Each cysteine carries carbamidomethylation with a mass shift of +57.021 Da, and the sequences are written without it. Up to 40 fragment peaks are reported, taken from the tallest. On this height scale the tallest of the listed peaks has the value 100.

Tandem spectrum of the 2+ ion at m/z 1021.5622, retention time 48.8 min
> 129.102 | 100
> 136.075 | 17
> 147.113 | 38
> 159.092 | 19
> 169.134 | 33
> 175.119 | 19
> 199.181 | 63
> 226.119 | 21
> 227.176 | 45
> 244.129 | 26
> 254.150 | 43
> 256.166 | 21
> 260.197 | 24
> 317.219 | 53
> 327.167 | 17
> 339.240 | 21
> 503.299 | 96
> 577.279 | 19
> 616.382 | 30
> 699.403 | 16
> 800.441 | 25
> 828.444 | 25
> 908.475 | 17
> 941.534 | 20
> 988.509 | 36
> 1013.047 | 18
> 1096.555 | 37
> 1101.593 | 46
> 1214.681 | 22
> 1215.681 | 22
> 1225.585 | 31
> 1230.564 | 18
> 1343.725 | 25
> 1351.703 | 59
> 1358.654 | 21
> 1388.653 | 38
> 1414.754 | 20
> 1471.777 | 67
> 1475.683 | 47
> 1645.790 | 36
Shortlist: {"LLTDKGAEILNEEIWGLK": "firm, 99%"}
Molecular formula: C93H152N22O29 | Explained intensity: 63% | Backbone bonds with an ion: 13 of 17 | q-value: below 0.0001 | Protein: Small ribosomal subunit protein bS6 (rpsF, A0A0H5BL28) | Residues: 29-46 | Residues whose order the peaks leave open: T3-D4, N11-E13
Assigned peaks: 129.102 y1-H2O, 147.113 y1, 159.092 immonium W, 199.181 a2, 227.176 b2, 244.129 int(DK), 260.197 y2, 317.219 y3, 503.299 y4, 616.382 y5, 699.403 b7, 800.441 y14²⁺, 828.444 b8, 908.475 y16²⁺, 941.534 b9, 988.509 y8, 1013.047 prec-NH3²⁺, 1101.593 y9, 1214.681 y10, 1215.681 y10+i, 1343.725 y11, 1414.754 y12, 1471.777 y13

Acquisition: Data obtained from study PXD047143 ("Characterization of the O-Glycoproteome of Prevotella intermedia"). The sample analysed here came from Prevotella intermedia ATCC 25611 = DSM 20706. Conditions of this sample: strain: ATCC 25611. The protein sample was treated with trypsin for digestion. The data come from Orbitrap Fusion Lumos.